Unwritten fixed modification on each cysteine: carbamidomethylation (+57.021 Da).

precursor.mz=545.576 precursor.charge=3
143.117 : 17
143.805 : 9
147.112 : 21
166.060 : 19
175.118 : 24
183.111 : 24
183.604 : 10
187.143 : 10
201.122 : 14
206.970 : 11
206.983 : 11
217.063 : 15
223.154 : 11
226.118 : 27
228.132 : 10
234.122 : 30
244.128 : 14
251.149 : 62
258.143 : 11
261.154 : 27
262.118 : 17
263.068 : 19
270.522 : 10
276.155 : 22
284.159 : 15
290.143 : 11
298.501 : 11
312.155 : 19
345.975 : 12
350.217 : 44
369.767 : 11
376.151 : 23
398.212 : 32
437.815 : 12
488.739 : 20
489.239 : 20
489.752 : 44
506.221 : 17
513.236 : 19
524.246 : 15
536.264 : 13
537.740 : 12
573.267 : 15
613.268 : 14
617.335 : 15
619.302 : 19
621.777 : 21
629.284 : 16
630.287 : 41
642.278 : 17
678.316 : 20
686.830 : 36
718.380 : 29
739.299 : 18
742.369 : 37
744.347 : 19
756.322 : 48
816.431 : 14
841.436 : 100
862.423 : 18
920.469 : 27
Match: M(ox)DLNFNKNEDHNK
Match probability: 0.99
Other candidates: -
PTMs: oxidation on M1 | Elemental formula: C67H103N21O25S | Calculated mass: 1633.7155 Da | Matched intensity: 32% | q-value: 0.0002 | Protein: Propionyl-CoA carboxylase (Fjoh_2546, A5FGV0) | Species: Flavobacterium johnsoniae | Stretches of unproven order: F5-K7
Ions assigned:
y_1: 147.11
y_2-NH3: 244.13
y_2: 261.15
b_2: 263.07
b_3-CH4SO: 312.16
b_3: 376.15
y_3: 398.21
y_4: 513.24
parent-CH4SO+++: 524.25
y_9++: 573.27
y_10-NH3++: 621.78
y_10++: 630.29
y_5: 642.28
y_11-NH3++: 678.32
y_11++: 686.83
y_6-NH3: 739.30
y_12++: 744.35
y_6: 756.32
Further peaks fit a co-eluting peptide: LHVLHTDEK, 2+, precursor 546.29. Ions: b_2 251.15, y_2 276.16, b_3 350.22, y_5 629.28, y_6 742.37, b_7 816.43, y_7 841.44

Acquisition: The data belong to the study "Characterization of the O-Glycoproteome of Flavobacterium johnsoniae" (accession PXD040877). Source organism: Flavobacterium johnsoniae UW101. Sample conditions: strain: UW101; material: soluble fraction; extract: SDS-PAGE gel bands, trypsin digest. Proteins were subjected to digestion with trypsin. Acquisition was done on Orbitrap Fusion Lumos.